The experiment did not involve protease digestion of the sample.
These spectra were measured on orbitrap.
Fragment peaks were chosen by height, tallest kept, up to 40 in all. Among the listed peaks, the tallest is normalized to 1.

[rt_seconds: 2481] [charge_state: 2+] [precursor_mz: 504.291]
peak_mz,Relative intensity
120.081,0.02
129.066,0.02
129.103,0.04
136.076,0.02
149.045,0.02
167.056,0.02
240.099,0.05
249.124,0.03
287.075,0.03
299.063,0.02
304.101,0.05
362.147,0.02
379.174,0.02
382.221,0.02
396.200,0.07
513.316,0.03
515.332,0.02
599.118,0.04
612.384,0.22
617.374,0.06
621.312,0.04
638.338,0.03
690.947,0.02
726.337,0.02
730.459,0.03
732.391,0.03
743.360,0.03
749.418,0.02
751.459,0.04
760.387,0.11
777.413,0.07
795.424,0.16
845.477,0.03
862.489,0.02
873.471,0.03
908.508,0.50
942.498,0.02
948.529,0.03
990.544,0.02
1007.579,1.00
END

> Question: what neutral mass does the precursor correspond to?
1006.567 Da [(m/z − 1.00728) × 2].

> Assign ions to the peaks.
  240.099 b(2)
  379.174 b(3)-17
  382.221 internal QRP
  396.200 b(3)
  515.332 y(4)
  612.384 y(5)
  621.312 b(5)
  749.418 a(6)
  751.459 y(6)-17
  760.387 b(6)-17
  777.413 b(6)
  873.471 b(7)-17
  1007.579 precursor

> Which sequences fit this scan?
[-17.0265]-QQRPQRLV
Conf.: 99%

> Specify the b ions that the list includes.
b2, b3, b5 and b6.

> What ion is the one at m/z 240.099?
At m/z 240.099: b(2), corresponding to the first 2 residues (QQ), charge 1+.